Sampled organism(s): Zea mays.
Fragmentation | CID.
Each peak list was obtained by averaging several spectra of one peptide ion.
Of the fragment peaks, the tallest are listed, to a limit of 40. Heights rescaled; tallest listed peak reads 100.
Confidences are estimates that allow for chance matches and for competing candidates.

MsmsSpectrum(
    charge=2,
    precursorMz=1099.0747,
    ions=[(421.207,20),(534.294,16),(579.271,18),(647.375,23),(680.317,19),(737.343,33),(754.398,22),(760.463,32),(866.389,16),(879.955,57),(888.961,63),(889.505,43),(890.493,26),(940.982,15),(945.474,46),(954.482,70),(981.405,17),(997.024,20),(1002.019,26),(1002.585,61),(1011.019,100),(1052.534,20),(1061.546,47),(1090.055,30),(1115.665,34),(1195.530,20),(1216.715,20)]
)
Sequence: VPHSLLLEILTDEGTGTMITG, probability 99%
Mods: none; Formula: C96H161N23O33S; Matched intensity: 94%; Order taken from the database: V1-S4, G16-T17
Assignments: 579.271 (y6), 680.317 (y7), 737.343 (y8), 866.389 (y9), 981.405 (y10), 1195.530 (y12), 421.207 (b4), 534.294 (b5), 647.375 (b6), 760.463 (b7), 889.505 (b8), 1002.585 (b9), 1115.665 (b10), 1216.715 (b11), 888.961 (b17^2), 954.482 (b18^2), 1011.019 (b19^2), 1061.546 (b20^2), 879.955 (b17-H2O^2), 945.474 (b18-H2O^2), 1002.019 (b19-H2O^2), 1052.534 (b20-H2O^2), 1090.055 (precursor-H2O^2), 890.493 (b8 isotope)